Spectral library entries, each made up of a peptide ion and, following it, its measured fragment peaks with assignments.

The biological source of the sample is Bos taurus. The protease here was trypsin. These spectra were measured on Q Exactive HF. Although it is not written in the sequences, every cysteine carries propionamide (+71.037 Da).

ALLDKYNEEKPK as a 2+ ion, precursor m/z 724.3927
  244.165 1000 y2
  129.102 630 y1-H2O
  185.128 486 b2
  907.442 424 y7
  632.332 380 y10++
  157.133 308 a2
  1150.567 230 y9
  744.393 215 y6
  226.155 214 y2-H2O
  1204.629 210 b10
  518.280 163 y8++
  372.261 155 y3
  1076.534 151 b9
  147.113 141 y1
  244.132 133 int(DK)
  212.964 126
  1035.553 122 y8
  715.383 121 precursor-H2O++
  704.402 111 b6
  575.790 110 y9++
  1263.671 105 y10
  413.239 99 b4
  651.340 97 b11++
  947.485 94 b8
  226.119 94
  688.875 92 y11++
  1205.612 88
  298.213 82 b3
  660.344 75
  1020.506 72
  136.076 70 immonium Y
  244.193 69
  1264.651 69
  792.393 68
  373.141 62
  240.135 58 int(EK-H2O)
  253.192 53
  357.213 53 int(LDK)
  258.144 53 int(EK)
  686.380 52 b6-H2O
Confidence in the match: 99%

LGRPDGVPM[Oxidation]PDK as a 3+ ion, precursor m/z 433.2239
  334.198 1000
  596.314 910 b6
  328.689 776
  302.143 716 y5++
  359.193 686 y3
  603.280 605 y5
  272.172 466
  255.155 406
  245.096 387
  147.113 344 y1
  539.285 314 b5
  695.386 301 b7
  328.188 289
  667.387 281 a7
  254.653 267
  129.102 248 y1-H2O
  175.119 247
  270.145 245 y5-CH4SO++
  404.185 234
  101.071 231
  372.244 210
  371.241 201
  110.071 199
  98.984 184
  120.081 177
  592.793 161 y11++
  130.086 159 y1-NH3
  212.974 158
  391.711 150
  129.066 131
  285.134 127
  582.300 112
  506.226 110 y4
  153.102 109 b2-H2O
  305.645 106
  210.950 86
  136.075 84
  442.229 84 y4-CH4SO
  554.306 81
  560.790 80 y11-CH4SO++
Confidence in the match: 99%